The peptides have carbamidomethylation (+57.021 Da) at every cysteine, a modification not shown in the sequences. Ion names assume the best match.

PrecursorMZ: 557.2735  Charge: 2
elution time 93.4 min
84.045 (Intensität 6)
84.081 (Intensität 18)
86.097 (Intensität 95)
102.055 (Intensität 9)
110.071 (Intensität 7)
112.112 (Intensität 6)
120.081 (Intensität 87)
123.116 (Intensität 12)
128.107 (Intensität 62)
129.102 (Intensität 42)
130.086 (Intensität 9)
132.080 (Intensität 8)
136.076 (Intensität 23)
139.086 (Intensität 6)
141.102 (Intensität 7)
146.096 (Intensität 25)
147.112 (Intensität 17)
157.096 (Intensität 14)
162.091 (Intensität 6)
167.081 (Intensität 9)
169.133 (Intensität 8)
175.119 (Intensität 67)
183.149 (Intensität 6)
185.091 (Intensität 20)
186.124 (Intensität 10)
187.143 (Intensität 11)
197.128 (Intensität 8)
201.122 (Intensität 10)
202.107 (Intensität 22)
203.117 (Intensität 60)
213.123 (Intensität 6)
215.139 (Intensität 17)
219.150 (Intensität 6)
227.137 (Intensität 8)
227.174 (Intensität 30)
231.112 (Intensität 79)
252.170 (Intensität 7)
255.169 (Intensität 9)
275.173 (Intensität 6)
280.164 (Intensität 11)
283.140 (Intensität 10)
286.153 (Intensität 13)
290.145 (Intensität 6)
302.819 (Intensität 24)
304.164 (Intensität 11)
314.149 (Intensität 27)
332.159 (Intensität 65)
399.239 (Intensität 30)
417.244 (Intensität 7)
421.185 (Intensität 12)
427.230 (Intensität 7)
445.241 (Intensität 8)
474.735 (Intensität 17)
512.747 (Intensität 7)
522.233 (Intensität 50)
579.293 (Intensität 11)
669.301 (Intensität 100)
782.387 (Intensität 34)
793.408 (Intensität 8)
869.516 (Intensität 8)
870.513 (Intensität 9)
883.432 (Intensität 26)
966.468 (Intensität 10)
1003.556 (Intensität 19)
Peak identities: y5 = 669.30, L/I immonium = 86.10, F immonium = 120.08, b2 = 231.11, y1 = 175.12, b3 = 332.16, a2 = 203.12, y4 = 522.23, y6 = 782.39, b3-H2O = 314.15, y7 = 883.43, a1 = 146.10, int(TL) = 215.14, y3 = 421.19, int(TL-CO) = 187.14, a3 = 304.16, b4 = 445.24, int(TL-H2O) = 197.13, b4-H2O = 427.23, y2 = 290.15
Peptide call: [Delta:H(2)C(2)]-FGTLFTMDR
Probability correct: 55%
Close rivals: nothing close

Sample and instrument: Sample species: Mus musculus. Recorded for this sample: strain: C57BL/6; material: jejunum enterocytes. The protease used was trypsin. Spectra were acquired by HCD fragmentation.